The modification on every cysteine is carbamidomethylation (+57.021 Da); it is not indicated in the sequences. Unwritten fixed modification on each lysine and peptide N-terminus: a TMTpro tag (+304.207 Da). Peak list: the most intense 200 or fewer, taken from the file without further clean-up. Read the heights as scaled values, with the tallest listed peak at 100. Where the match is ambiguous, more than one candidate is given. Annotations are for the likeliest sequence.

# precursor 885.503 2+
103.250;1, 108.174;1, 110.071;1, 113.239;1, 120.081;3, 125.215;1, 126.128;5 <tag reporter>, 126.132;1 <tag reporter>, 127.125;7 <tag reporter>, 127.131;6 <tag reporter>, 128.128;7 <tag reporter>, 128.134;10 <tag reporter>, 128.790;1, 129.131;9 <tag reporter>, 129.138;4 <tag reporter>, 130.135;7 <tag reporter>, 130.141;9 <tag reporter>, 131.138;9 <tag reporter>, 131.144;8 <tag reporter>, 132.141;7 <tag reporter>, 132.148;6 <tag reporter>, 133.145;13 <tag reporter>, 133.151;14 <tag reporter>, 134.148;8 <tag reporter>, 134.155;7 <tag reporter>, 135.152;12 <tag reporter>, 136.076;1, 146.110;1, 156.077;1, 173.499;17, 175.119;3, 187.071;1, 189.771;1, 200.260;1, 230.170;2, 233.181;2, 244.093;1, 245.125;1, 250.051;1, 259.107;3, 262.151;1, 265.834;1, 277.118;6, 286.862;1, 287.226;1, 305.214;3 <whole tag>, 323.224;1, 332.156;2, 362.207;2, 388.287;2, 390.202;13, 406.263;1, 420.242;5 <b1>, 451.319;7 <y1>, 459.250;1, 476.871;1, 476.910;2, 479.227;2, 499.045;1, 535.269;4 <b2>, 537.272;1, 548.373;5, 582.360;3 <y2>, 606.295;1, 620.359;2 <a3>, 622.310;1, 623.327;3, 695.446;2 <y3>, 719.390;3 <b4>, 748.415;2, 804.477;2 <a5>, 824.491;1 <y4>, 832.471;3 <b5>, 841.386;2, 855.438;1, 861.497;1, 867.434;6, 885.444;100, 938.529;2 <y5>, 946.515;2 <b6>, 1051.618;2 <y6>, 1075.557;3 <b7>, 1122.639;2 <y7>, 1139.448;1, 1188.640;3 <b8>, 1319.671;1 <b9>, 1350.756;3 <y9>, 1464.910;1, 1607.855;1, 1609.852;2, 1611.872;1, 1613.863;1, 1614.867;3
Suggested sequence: N(deam)DIAINELMK
Confidence: 99%
Mods: deamidation on N1 | Elemental formula: C65[13C]14H134N14[15N]4O24S | Intensity explained: 48% | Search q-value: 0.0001

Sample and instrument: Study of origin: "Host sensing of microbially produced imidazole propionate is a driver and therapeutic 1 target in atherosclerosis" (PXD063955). Taxon: Mus musculus. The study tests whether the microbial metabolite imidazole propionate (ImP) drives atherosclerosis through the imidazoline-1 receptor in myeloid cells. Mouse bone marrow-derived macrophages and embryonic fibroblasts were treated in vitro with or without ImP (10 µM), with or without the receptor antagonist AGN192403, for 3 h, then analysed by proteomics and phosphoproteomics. Proteins were subjected to digestion with trypsin. Note that the data were acquired on Orbitrap Fusion with HCD fragmentation.